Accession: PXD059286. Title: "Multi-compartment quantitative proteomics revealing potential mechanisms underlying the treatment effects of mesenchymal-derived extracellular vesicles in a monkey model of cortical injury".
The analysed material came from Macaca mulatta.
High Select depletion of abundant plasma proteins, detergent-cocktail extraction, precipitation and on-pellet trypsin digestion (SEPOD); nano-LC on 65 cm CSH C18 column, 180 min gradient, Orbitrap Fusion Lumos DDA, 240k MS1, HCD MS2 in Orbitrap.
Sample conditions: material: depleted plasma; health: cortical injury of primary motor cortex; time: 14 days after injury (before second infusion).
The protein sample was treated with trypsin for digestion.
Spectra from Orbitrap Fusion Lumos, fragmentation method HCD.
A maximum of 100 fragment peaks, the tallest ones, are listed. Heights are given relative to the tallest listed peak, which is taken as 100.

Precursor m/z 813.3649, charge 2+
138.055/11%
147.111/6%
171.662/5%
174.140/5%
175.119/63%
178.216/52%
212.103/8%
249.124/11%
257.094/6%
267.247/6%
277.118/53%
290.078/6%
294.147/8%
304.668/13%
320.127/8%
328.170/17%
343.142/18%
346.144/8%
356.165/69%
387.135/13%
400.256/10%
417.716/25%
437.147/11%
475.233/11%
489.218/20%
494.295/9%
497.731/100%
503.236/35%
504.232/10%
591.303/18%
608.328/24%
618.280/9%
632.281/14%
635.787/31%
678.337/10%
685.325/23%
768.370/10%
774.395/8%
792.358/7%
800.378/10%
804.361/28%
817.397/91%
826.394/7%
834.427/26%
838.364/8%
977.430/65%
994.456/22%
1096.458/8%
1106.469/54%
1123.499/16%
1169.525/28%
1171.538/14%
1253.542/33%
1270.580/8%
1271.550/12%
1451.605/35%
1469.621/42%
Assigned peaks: y1 +R 175.119 | y4 +NYR 608.328 | y6 +PE 834.427 | y6^2 417.716 | y7 +C(+57.02) 994.456 | y7^2 497.731 | y8 +E 1123.499 | y9 +F 1270.580 | y9^2 635.787 | y10^2 +V 685.325 | b2 +C(+39.99)L 257.094 | b3 +V 356.165 | b4 +F 503.236 | b5 +E 632.281 | b11 1451.605 | y4-17 591.303 | y6-17 817.397 | y7-17 977.430 | y7-17^2 489.218 | y8-17 1106.469 | y9-17 1253.542 | a3 328.170 | precursor-18^2 804.361 | FE-28 internal 249.124 | FE internal 277.118 | EC(+57.02)P internal 387.135 | FEC(+57.02) internal 437.147
Best match: C(+39.99)LVFEC(+57.02)PENYRR
Probability: 0.75